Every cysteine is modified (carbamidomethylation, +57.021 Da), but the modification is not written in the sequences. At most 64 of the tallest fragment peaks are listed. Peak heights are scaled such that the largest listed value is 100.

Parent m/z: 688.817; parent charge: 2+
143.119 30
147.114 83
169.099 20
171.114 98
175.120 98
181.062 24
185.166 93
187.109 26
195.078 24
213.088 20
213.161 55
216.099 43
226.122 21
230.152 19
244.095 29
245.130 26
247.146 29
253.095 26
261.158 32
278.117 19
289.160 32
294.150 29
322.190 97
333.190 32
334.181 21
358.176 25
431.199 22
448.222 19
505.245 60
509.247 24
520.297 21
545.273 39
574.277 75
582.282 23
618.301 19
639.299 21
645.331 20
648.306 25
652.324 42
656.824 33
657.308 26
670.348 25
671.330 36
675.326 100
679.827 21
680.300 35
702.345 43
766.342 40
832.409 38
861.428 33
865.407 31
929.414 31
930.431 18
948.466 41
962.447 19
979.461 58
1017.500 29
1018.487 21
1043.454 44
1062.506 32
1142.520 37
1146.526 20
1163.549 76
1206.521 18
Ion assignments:
147.114: y1
294.150: y2
509.247: y4
766.342: y7
929.414: y8
1043.454: y9
1206.521: y10
171.114: b1
334.181: b2
448.222: b3
230.152: y2-CH4SO
702.345: y7-CH4SO
865.407: y8-CH4SO
979.461: y9-CH4SO
1142.520: y10-CH4SO
431.199: b3-NH3
143.119: a1
680.300: precursor-NH3^2+
Proposed peptide: [Acetyl]-KYNYGAETNM[Oxidation]K - strong, 90%
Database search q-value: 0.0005
Organism: Bombyx mori
Precursor neutral mass: 1375.619 Da
Order taken from the database: G5-E7, T8-N9

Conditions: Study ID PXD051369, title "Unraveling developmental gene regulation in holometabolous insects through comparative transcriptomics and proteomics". Species sampled: Bombyx mori. Recorded for this sample: material: whole animal; time: egg, freshly laid (white); stage: egg. enzyme=trypsin. Data were collected with HCD fragmentation on Orbitrap Exploris 480.